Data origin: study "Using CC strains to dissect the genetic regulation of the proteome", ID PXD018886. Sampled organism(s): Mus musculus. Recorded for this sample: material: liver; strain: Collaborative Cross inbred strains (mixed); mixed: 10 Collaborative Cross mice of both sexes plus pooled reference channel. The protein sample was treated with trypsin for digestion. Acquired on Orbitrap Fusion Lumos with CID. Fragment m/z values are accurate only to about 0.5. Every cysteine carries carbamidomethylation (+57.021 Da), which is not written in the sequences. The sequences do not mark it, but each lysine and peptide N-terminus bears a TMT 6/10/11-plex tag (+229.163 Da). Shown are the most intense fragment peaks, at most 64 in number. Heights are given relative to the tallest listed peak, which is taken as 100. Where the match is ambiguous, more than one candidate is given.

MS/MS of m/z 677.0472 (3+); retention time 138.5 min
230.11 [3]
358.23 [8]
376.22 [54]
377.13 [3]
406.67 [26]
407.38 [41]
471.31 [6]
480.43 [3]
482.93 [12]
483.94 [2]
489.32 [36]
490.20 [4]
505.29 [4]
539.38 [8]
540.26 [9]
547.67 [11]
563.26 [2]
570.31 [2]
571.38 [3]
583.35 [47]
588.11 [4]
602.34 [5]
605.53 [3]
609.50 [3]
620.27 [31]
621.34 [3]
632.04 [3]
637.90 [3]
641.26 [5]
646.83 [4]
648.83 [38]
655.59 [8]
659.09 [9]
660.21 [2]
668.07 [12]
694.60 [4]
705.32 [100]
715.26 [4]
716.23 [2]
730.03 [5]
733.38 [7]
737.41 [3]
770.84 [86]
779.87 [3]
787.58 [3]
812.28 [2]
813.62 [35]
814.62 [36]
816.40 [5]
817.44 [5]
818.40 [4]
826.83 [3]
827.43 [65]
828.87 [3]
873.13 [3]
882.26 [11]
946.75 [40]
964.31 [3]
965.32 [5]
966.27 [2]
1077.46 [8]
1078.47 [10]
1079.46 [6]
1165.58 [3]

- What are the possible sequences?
  ENTYPFLAMIMLK
ID confidence: 99%

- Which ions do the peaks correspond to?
  358.23 y1-H2O, 376.22 y1, 377.13 y1 M+1, 471.31 y2-H2O, 489.32 y2, 490.20 y2 M+1, 547.67 b7^2, 583.35 b8^2, 602.34 y3-H2O, 620.27 y3, 621.34 y3 M+1, 646.83 y9^2, 648.83 b9^2, 705.32 b10^2, 733.38 y4, 737.41 b4, 770.84 b11^2, 816.40 b5-H2O, 827.43 b12^2, 1165.58 b8

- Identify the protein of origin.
  FAS-associated factor 2 (Faf2, Q3TDN2), residues 227 to 239.

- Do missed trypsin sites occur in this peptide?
  No.

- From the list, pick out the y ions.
  y1, y2, y3, y4 and y9.

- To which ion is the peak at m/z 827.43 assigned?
  m/z 827.43, ion b12^2, the first 12 residues (ENTYPFLAMIML), charge 2+.